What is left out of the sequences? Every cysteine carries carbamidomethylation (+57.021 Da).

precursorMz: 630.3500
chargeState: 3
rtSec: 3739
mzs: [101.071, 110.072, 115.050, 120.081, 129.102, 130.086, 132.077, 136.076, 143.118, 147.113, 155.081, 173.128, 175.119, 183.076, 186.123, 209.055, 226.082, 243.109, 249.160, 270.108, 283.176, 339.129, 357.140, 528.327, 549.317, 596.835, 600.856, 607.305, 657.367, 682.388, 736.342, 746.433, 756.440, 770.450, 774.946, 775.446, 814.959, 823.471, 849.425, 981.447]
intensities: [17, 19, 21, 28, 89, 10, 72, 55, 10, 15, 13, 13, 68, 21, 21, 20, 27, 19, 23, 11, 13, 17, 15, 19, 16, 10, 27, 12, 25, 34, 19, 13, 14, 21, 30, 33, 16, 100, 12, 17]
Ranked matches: {"NQPGKYSQLVVETIRR as its M+1 isotope": "highly likely, 90%"}
Calculated monoisotopic mass: 1887.0326 Da; Cleavages seen: 6 of 15; Protein's organism: Homo sapiens; Observed mass: 1888.028 Da (M+1 peak); Residues whose order the peaks leave open: N1-Q2, S7-R15
Fragment assignments: 823.471 -> y14^2+, 175.119 -> y1, 136.076 -> immonium Y, 682.388 -> y11^2+, 775.446 -> y13^2+ 13C, 774.946 -> y13^2+, 600.856 -> y10^2+, 226.082 -> b2-NH3, 657.367 -> y5-NH3, 186.123 -> internal GK, 528.327 -> y4-NH3, 243.109 -> b2, 101.071 -> immonium Q, 549.317 -> y14^3+, 814.959 -> y14-NH3^2+, 756.440 -> y6-NH3, 283.176 -> internal PGK, 746.433 -> y12^2+, 155.081 -> internal PG

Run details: The sample originates from Homo sapiens. Conditions of this sample: material: fibroblast cells; treatment: interleukin 1-beta; extract: nuclear protein fraction; method: data-dependent LC-MS/MS, Q Exactive, label-free. The peptides come from proteins digested with trypsin. Fragmentation technique: HCD.